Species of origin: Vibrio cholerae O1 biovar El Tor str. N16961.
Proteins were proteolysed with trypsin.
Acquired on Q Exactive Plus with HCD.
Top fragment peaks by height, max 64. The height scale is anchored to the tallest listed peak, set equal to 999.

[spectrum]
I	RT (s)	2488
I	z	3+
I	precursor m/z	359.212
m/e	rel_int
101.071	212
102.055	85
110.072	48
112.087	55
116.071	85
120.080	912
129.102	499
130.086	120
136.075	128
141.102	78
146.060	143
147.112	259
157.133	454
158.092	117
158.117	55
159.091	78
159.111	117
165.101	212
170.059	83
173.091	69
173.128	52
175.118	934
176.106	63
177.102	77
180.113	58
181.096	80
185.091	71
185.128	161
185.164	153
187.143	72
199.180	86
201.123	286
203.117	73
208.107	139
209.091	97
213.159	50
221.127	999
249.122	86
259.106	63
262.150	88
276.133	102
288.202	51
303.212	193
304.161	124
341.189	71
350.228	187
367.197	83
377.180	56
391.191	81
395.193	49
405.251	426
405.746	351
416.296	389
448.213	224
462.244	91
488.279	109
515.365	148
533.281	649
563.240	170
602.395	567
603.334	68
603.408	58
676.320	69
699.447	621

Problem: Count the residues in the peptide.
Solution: The peptide is 9 residues long.

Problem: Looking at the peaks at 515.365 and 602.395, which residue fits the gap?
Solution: Taking the difference yields 87.030, in agreement with serine (S), residue mass 87.032.

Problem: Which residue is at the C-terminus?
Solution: R, that is, arginine.

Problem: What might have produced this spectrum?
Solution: TFQPSVLKR [99%]

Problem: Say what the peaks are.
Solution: {"y_1": 175.12, "y_2": 303.21, "y_3": 416.30, "y_4": 515.37, "y_5": 602.40, "y_6": 699.45, "y_6++": 350.23, "b_2": 249.12, "b_3": 377.18, "y_1-NH3": 158.09, "y_7-H2O++": 405.25, "y_7-NH3++": 405.75, "a_2": 221.13, "int PS": 185.09, "int VL-CO": 185.16, "int VL": 213.16, "int FQ": 276.13, "imm Q": 101.07, "imm R-NH3": 112.09, "imm F": 120.08}

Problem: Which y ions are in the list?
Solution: y1, y2, y3, y4, y5 and y6.

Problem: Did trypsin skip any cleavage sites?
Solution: 1: after K8.

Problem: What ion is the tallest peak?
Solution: What appears at m/z 221.127 is a_2, namely the first 2 residues (TF), charge 1+, minus CO.

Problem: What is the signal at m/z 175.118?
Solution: The annotation at m/z 175.118 is y_1, which stands for the last residue (R), charge 1+.